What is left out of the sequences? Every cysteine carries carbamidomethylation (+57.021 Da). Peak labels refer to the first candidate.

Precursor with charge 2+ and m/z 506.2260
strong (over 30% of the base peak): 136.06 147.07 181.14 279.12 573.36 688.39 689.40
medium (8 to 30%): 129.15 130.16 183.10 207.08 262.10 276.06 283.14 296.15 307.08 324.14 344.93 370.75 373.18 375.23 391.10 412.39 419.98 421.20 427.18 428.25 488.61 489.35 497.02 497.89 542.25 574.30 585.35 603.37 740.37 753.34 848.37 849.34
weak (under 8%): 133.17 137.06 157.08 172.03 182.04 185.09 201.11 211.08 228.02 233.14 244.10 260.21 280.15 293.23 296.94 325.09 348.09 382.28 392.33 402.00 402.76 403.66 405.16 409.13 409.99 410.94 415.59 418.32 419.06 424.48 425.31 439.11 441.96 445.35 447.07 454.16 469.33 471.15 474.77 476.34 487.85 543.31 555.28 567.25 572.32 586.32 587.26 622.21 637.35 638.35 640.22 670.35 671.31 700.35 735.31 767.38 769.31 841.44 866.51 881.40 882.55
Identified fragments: 147.07: y(1); 262.10: y(2); 375.23: y(3); 476.34: y(4); 573.36: y(5); 688.39: y(6); 344.93: y(6)^2; 848.37: y(7); 324.14: b(2); 439.11: b(3); 637.35: b(5); 129.15: y(1)-18; 244.10: y(2)-18; 555.28: y(5)-18; 670.35: y(6)-18; 421.20: b(3)-18; 296.15: a(2); 574.30: y(5)+i; 689.40: y(6)+i; 849.34: y(7)+i
Call: YCDPTLDK
Certainty: 99%
PTMs: only the fixed ones | Calculated mass: 1010.4379 Da | Precursor mass error: -0.4 ppm | Bonds covered: 7 of 7 | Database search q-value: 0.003 | Neutral mass: 1010.437 Da

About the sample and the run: Proteolysis: trypsin. Instrument and fragmentation method: Orbitrap Fusion, HCD. Fragment m/z values are accurate only to about 0.5.